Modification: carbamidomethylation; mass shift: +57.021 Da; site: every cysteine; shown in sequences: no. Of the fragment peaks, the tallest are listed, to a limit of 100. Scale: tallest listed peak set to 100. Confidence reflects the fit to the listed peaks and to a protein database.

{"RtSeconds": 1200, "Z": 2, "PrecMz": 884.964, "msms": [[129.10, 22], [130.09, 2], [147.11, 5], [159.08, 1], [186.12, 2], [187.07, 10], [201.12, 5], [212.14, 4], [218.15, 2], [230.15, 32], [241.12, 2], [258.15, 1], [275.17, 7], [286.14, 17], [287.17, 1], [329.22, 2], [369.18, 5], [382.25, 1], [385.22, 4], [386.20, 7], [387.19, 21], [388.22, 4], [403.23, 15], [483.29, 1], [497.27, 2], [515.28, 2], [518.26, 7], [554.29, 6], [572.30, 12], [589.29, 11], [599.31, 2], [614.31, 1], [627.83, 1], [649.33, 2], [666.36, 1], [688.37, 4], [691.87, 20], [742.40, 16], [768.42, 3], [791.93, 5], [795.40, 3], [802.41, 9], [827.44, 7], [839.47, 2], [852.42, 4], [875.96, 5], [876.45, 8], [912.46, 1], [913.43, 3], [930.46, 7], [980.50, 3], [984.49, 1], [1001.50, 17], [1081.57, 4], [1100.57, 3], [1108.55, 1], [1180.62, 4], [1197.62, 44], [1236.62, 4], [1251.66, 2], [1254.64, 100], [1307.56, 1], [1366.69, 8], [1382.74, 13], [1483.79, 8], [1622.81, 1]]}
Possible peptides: {"DAVTKGPVAQNVADQGAK": "confident"}
Mods: none
Chemical formula: C74H125N23O27
Calculated mass: 1767.9115 Da
Share of listed intensity explained: 94%
Cleavages seen: 17 of 17
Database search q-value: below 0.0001
Peptide ends: one end was not made by the enzyme
Stretches of unproven order: none
Identified fragments: 147.11 -> y1 +K | 218.15 -> y2 +A | 275.17 -> y3 +G | 403.23 -> y4 +Q | 518.26 -> y5 +D | 589.29 -> y6 +A | 688.37 -> y7 +V | 802.41 -> y8 +N | 930.46 -> y9 +Q | 1001.50 -> y10 +A | 1100.57 -> y11 +V | 1197.62 -> y12 +P | 599.31 -> y12^2 | 1254.64 -> y13 +G | 627.83 -> y13^2 | 1382.74 -> y14 +K | 691.87 -> y14^2 | 1483.79 -> y15 +T | 742.40 -> y15^2 | 791.93 -> y16^2 +V | 827.44 -> y17^2 +A | 187.07 -> b2 +DA | 286.14 -> b3 +V | 387.19 -> b4 +T | 515.28 -> b5 +K | 572.30 -> b6 +G | 768.42 -> b8 +PV | 839.47 -> b9 +A | 1081.57 -> b11 +QN | 1251.66 -> b13 +VA | 1366.69 -> b14 +D | 1622.81 -> b17 +QGA | 129.10 -> y1-H2O | 130.09 -> y1-NH3 | 201.12 -> y2-NH3 | 385.22 -> y4-H2O | 386.20 -> y4-NH3 | 912.46 -> y9-H2O | 913.43 -> y9-NH3 | 1236.62 -> y13-H2O | 369.18 -> b4-H2O | 497.27 -> b5-H2O | 554.29 -> b6-H2O | 159.08 -> a2 | 258.15 -> a3 | 875.96 -> parent-H2O^2 | 876.45 -> parent-NH3^2 | 186.12 -> internal KG | 212.14 -> internal TK-H2O | 230.15 -> internal TK | 287.17 -> internal TKG | 329.22 -> internal VTK

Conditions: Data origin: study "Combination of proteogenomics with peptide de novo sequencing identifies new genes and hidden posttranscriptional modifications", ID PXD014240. The sample is from Sordaria macrospora. Recorded for this sample: strain: R19027 (wild type); genotype: wild type; genome: PRJNA391581; material: mycelium; time: 7 days; medium: BMM liquid medium; method: trypsin digestion, pH 8. Proteins were subjected to digestion with trypsin.